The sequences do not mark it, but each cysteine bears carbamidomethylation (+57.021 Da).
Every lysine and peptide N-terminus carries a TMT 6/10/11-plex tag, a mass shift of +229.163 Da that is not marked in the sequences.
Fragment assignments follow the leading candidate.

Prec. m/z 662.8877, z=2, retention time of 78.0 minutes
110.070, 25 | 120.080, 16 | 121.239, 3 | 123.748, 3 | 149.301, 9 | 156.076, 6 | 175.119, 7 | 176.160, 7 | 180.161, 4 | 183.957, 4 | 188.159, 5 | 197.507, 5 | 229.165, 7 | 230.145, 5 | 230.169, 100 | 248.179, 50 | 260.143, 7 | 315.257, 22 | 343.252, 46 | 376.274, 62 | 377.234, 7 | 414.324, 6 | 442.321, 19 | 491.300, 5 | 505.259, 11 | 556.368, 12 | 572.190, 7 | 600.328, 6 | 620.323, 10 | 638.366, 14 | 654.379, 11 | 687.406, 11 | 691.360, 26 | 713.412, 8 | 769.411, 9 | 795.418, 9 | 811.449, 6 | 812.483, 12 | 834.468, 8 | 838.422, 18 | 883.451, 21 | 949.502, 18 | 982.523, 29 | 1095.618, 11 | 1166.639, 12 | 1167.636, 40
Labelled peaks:
  376.274 y1
  491.300 y2
  638.366 y3
  769.411 y4
  883.451 y5
  982.523 y6
  343.252 b1
  442.321 b2
  556.368 b3
  687.406 b4
  834.468 b5
  949.502 b6
  315.257 a1
  414.324 a2
  654.379 parent-NH3 2+
  120.080 immonium F
  230.169 cleaved tag
Sequences that fit:
1. LVNMFDK (confident, 99%)
Molecular formula: C55[13C]8H103N11[15N]2O15S; Theoretical neutral mass: 1323.7626 Da; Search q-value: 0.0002; Species: Mus musculus

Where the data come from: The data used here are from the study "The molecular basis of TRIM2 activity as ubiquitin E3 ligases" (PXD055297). Species in the dataset: Homo sapiens and Mus musculus. Conditions of this sample: method: TMT isobaric labelling, high pH reversed-phase fractionation, nanoLC-MS/MS DDA; fraction: fraction 7. Proteins were subjected to digestion with trypsin. The fragmentation method was HCD.